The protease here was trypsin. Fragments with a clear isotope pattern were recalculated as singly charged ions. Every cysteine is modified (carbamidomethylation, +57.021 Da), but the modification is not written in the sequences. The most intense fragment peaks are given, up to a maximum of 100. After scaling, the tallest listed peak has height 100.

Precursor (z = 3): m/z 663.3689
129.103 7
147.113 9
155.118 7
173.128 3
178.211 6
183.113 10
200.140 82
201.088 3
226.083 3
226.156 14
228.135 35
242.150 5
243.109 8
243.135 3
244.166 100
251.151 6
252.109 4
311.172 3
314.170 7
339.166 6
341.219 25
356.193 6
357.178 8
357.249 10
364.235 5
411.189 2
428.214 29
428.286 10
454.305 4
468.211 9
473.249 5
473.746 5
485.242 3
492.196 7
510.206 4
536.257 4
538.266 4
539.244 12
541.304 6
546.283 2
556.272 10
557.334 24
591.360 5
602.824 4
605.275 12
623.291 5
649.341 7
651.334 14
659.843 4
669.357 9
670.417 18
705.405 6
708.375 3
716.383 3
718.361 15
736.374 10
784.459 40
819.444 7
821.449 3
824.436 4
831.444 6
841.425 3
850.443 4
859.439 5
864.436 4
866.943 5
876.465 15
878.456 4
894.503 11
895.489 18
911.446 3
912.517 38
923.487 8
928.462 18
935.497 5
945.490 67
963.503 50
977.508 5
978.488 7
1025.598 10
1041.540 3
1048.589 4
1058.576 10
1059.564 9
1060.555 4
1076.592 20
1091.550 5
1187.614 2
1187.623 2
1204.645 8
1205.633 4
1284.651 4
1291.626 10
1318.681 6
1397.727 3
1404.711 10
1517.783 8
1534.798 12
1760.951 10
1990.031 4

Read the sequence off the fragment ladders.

Precursor record: m/z 663.3689 | charge 3+ | neutral mass 1987.085 Da.

y series | from C-terminus | start H2O + H+ (19.018):
y1 147.113: +128.095 = K
y2 244.166: +97.053 = P
y3 357.249: +113.083 = L/I
y4 428.286: +71.037 = A
y5 557.334: +129.048 = E
y6 670.417: +113.083 = L/I
y7 784.459: +114.042 = N
y8 912.517: +128.058 = Q
y9 1025.598: +113.081 = L/I
y ion 1397.727: +372.129 = an open gap
y ion 1534.798: +137.071 = H
y ion 1760.951: +226.153 = possibly L/I + L/I
Delta (MH+ - last y): 227.14 = a mass that would fit A + R, or L/I + N, or Q + V

In the b series, reading runs from the N-terminus and begins at a proton (1.007):
b2 228.135: +227.128 = a mass that would fit A + R, or L/I + N, or Q + V
b3 341.219: +113.084 = L/I
b4 454.305: +113.086 = L/I
b5 591.360: +137.055 = H
b6 705.405: +114.045 = N
b7 819.444: +114.039 = N
b8 876.465: +57.021 = G
b9 963.503: +87.038 = S
b10 1076.592: +113.089 = L/I
b11 1204.645: +128.053 = Q
b12 1318.681: +114.036 = N

What the steps support is <227.128>LLHNNGSLQNLEALPK; they leave the rest open. Any L could be I.

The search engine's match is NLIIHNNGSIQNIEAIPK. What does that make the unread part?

The gap of 227.128 is NL, calculated 227.127.
Whole peptide: calculated 1987.085 Da, measured 1987.085.

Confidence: firm, 99%
Peak assignments: 129.103 [y(1)-H2O], 147.113 [y(1)], 200.140 [a(2)], 201.088 [int(EA)], 226.156 [y(2)-H2O], 228.135 [b(2)], 242.150 [int(IQ)], 243.109 [int(QN)], 243.135 [int(IE)], 244.166 [y(2)], 251.151 [int(IH)], 252.109 [int(HN)], 314.170 [int(IEA)], 339.166 [int(NIE-H2O)], 341.219 [b(3)], 356.193 [int(IQN)], 357.178 [int(NIE)], 357.249 [y(3)], 364.235 [int(IIH)], 428.214 [int(NIEA)], 428.286 [y(4)], 454.305 [b(4)], 473.249 [b(9)-H2O^2+], 473.746 [b(9)-NH3^2+], 557.334 [y(5)], 591.360 [b(5)], 602.824 [b(11)^2+], 651.334 [b(12)-NH3^2+], 659.843 [b(12)^2+], 670.417 [y(6)], 705.405 [b(6)], 716.383 [b(13)^2+], 784.459 [y(7)], 819.444 [b(7)], 824.436 [y(15)^2+], 859.439 [b(8)-NH3], 876.465 [b(8)], 894.503 [y(8)-H2O], 895.489 [y(8)-NH3], 912.517 [y(8)], 945.490 [b(9)-H2O], 963.503 [b(9)], 1025.598 [y(9)], 1048.589 [a(10)], 1058.576 [b(10)-H2O], 1059.564 [b(10)-NH3], 1076.592 [b(10)], 1187.614 [b(11)-NH3], 1204.645 [b(11)], 1318.681 [b(12)], 1397.727 [y(13)], 1517.783 [y(14)-NH3], 1534.798 [y(14)], 1760.951 [y(16)]